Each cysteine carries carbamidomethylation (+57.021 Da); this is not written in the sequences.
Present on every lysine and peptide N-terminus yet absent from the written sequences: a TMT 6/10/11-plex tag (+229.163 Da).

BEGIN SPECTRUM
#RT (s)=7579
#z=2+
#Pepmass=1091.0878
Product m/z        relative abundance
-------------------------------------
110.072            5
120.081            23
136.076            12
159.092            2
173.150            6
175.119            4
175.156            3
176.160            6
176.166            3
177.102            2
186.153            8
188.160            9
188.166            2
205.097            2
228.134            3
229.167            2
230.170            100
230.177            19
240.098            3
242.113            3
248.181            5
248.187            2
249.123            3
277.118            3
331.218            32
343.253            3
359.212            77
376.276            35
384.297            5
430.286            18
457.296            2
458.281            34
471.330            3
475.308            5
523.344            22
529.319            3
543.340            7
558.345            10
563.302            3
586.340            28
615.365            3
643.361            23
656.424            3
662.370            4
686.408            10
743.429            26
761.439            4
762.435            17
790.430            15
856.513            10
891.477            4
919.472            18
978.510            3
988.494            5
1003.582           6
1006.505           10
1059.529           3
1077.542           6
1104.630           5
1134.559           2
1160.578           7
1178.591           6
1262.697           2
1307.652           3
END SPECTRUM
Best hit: EVQGFESATFLGYFK
Match probability: 99%
PTMs: only the fixed ones
Formula: C98[13C]8H155N19[15N]2O28
Monoisotopic mass: 2180.1560 Da
Explained intensity: 82%
Bond coverage: 14 of 14
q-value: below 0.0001
Precursor neutral mass: 2180.161 Da
Fragment matches: intact tag (230.170), b1+ (359.212), y1+ (376.276), b2+ (458.281), a1+ (331.218), b3+ (586.340), y4+ (743.429), b4+ (643.361), F immonium (120.081), y2+ (523.344), b6+ (919.472), a2+ (430.286), a5+ (762.435), b5+ (790.430), Y immonium (136.076), y5+ (856.513), y3+ (686.408), a3+ (558.345), b7+ (1006.505), b9-H2O+ (1160.578), y6+ (1003.582), b8+ (1077.542), b9+ (1178.591), y7+ (1104.630), b7-H2O+ (988.494), a6+ (891.477), internal-TF (249.123), a7+ (978.510), b8-H2O+ (1059.529), internal-VQ (228.134), b10-H2O+ (1307.652), internal-FE (277.118), a4+ (615.365), internal-GF (205.097), internal-GF-CO (177.102), y9+ (1262.697)

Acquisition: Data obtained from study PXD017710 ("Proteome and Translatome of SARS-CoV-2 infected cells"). In terms of species, the sample is from Homo sapiens. Sample details: run type: fraction series; material: cells; fraction: 6. Enzyme used for proteolysis: trypsin. MS2 spectra: HCD, acquired on Q Exactive HF.